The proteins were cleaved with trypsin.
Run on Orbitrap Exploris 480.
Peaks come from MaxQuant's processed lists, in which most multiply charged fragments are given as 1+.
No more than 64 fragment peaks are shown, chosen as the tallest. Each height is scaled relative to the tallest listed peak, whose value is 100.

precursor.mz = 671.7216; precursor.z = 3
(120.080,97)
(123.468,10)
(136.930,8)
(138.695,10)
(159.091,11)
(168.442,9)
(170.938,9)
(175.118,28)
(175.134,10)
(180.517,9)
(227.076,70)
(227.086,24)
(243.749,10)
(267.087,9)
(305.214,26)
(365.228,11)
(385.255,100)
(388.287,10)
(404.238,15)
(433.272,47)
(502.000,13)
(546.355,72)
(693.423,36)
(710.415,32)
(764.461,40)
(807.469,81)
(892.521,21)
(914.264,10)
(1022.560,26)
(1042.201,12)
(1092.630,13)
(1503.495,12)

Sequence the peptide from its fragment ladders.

At charge 3+, a precursor m/z of 671.7216 gives a neutral mass of 2012.143 Da.

Start at 19.018 (water plus a proton) and follow the y series from the C-terminus:
y1 175.118: +156.100 = R
y3 385.255: +210.137 = a mass that would fit L/I + P
y? 710.415: +325.160 = an open gap
y? 807.469: +97.054 = P
y? 1022.560: +215.091 = a mass that would fit N + T, or Q + S
MH+ minus the last y ion: 990.59 = an open gap

b ions, from the N-terminus, starting at a proton (1.007):
b1 433.272: +432.265 = Q with the terminal +304.21
b2 546.355: +113.083 = L/I
b3 693.423: +147.068 = F
b4 764.461: +71.038 = A
b5 892.521: +128.060 = Q
b7 1092.630: +200.109 = a mass that would fit L/I + S, or T + V

b 892.521 plus y 1022.560 differs from the neutral mass plus two protons by 99.08 = V
b 1092.630 plus y 1022.560 differs from the neutral mass plus two protons by 101.03 = T
b 1092.630 plus y 807.469 differs from the neutral mass plus two protons by 114.06 = N

So far the sequence reads (tmtpro)-QLFAQVTNP[gap 325.160][gap 210.137]R, with masses in place of the unread parts. I and L are not distinguished.

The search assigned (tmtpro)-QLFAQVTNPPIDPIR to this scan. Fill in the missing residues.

325.160 Da is PID, whose residues add up to 325.164.
210.137 Da is PI, whose residues add up to 210.137.
Its calculated mass is 2012.138 Da, and the precursor gives 2012.143.

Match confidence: 99%
Peak assignments: [(175.118, "y1"), (385.255, "y3"), (710.415, "y6"), (807.469, "y7"), (404.238, "y7 2+"), (1022.560, "y9"), (433.272, "b1"), (546.355, "b2"), (693.423, "b3"), (764.461, "b4"), (892.521, "b5"), (1092.630, "b7"), (120.080, "Imm-F"), (305.214, "intact tag")]